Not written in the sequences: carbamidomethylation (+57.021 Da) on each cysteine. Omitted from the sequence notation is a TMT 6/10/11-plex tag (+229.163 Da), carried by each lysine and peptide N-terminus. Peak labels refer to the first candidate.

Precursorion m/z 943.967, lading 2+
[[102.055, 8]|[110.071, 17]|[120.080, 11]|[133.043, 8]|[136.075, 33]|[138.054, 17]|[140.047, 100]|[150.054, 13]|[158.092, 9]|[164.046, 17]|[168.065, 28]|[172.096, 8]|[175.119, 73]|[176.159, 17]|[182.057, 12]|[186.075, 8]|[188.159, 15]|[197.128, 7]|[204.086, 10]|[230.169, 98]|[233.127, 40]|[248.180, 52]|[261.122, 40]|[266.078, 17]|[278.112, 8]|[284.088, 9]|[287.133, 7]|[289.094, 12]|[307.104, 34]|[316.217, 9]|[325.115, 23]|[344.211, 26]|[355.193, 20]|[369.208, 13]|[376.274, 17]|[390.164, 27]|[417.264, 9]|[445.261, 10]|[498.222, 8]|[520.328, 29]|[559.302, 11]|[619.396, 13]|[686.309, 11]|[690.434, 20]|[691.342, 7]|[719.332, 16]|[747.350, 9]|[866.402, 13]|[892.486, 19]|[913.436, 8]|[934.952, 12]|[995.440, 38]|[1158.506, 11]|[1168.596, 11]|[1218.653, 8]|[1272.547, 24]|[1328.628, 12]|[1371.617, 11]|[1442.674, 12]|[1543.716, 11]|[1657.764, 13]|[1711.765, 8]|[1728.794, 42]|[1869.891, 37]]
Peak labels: y1 +R at 175.119 | y7 at 892.486 | y9 +FE at 1168.596 | y10 +C at 1328.628 | y11 +N at 1442.674 | y12 +T at 1543.716 | b1 +N at 344.211 | b2 +T at 445.261 | b3 +N at 559.302 | b4 +C at 719.332 | b5 +F at 866.402 | b6 +E at 995.440 | b7 +Y at 1158.506 | b8 +N at 1272.547 | b9 +V at 1371.617 | y1-NH3 at 158.092 | y2-NH3 at 287.133 | a1 at 316.217 | a2 at 417.264 | a4 at 691.342 | precursor-H2O^2 at 934.952 | E immonium at 102.055 | F immonium at 120.080 | C(cam) immonium at 133.043 | Y immonium at 136.075 | intact tag at 230.169
Best match: NTNCFEYNVLVER (firm)
Modified residues: only the fixed ones; Molecular formula: C79[13C]4H128N21[15N]O26S; Intensity explained: 39%; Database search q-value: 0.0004; Protein's organism: Nematostella vectensis; Precursor neutral mass: 1885.919 Da; Order taken from the database: L10-E12

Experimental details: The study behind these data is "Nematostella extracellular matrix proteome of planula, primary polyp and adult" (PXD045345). Organism(s): Nematostella vectensis. Sample conditions: material: decellularized mesoglea (extracellular matrix). Digestion protease: trypsin. The data come from Q Exactive.